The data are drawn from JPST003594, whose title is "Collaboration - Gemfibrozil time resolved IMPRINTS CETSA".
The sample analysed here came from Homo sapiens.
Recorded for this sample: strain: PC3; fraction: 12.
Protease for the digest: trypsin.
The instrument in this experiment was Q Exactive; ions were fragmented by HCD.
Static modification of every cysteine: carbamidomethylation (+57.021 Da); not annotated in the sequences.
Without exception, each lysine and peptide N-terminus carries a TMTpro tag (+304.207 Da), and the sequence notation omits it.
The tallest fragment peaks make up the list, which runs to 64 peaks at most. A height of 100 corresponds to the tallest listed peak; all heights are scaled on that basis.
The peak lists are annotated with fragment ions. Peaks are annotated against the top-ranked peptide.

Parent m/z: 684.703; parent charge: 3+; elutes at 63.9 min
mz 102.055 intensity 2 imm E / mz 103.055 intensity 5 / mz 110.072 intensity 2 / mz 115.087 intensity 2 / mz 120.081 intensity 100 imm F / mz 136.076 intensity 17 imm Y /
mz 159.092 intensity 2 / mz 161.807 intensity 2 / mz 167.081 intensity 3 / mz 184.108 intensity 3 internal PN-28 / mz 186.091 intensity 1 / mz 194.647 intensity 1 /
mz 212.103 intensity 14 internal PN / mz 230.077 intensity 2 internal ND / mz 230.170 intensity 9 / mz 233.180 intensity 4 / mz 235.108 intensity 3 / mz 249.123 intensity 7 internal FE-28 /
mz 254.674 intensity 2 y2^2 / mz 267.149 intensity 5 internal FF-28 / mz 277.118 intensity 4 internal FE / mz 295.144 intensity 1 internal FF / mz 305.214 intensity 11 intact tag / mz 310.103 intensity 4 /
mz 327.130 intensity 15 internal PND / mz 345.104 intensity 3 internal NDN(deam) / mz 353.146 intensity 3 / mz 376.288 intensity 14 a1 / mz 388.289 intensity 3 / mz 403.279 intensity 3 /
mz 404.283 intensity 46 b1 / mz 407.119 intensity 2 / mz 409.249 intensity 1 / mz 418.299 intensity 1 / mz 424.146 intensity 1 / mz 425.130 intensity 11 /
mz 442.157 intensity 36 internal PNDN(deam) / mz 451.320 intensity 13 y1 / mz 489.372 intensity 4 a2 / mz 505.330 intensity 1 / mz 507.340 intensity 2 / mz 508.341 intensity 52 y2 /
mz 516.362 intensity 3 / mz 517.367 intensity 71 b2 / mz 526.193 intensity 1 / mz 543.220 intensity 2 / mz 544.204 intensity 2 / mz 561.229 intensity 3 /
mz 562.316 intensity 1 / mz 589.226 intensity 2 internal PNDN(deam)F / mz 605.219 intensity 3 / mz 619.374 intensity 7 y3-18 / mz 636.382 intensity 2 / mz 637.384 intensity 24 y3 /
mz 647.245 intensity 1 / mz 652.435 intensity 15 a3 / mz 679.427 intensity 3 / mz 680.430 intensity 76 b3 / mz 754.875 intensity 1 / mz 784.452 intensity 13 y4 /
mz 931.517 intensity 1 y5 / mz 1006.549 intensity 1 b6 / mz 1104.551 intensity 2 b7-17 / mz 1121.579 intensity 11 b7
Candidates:
#1 VLYPNDN(deam)FFEGK (fairly confident, 95%)
Modifications: deamidation on N7
Chemical formula: C84[13C]14H144N16[15N]4O27
Monoisotopic mass: 2051.0861 Da
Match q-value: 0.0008
Measured neutral mass: 2051.087 Da
Residues the ladder does not order: P4-D6